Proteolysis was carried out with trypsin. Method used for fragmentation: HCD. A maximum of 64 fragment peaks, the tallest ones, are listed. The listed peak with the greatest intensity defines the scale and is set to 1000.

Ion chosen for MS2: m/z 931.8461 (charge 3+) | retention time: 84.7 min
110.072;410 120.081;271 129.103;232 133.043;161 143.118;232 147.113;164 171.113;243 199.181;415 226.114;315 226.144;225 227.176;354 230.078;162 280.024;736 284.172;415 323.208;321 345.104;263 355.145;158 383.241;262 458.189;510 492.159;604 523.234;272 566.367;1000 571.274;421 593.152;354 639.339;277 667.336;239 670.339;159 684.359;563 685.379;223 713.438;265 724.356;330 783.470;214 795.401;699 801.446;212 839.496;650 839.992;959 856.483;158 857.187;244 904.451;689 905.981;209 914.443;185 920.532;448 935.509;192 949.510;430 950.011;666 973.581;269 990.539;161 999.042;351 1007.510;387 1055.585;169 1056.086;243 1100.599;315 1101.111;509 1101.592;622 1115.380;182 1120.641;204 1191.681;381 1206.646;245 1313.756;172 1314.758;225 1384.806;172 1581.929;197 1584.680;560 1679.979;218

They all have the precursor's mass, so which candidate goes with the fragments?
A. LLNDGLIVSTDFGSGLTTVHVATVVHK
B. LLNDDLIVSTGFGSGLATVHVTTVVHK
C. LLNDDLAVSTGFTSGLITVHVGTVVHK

B
Looking at matched b and y ions, we get 5 for A, 14 for B and 7 for C.

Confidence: 0.99
Annotation:
- 110.072: imm. H
- 120.081: imm. F
- 129.103: y1-H2O
- 147.113: y1
- 199.181: a2
- 227.176: b2
- 284.172: y2
- 323.208: b3-H2O
- 345.104: int(NDD)
- 383.241: y3
- 458.189: int(LNDD)
- 571.274: b5
- 667.336: b6-NH3
- 684.359: b6
- 783.470: y7
- 905.981: y18(2+)
- 920.532: y8
- 949.510: y19(2+)
- 950.011: y19(2+)+i
- 990.539: y20-NH3(2+)
- 999.042: y20(2+)
- 1055.585: y21(2+)
- 1056.086: y21(2+)+i
- 1120.641: y10
- 1191.681: y11